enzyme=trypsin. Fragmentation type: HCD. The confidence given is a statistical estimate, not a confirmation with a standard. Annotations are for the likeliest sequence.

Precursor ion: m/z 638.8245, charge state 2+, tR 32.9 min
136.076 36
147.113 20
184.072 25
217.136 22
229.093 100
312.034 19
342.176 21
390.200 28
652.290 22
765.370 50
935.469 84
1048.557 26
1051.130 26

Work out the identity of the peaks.
147.113 y1 +K | 390.200 y4 +AGD | 652.290 y6 +MM | 765.370 y7 +L | 935.469 y9 +GI | 1048.557 y10 +I | 229.093 b2 +NN | 342.176 b3 +I

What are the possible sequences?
{"NNIGILMMAGDK": "99%"}

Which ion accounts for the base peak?
The ion b2 accounts for m/z 229.093: the first 2 residues (NN), charge 1+.

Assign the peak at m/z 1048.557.
The ion y10 accounts for m/z 1048.557: the last 10 residues (IGILMMAGDK), charge 1+.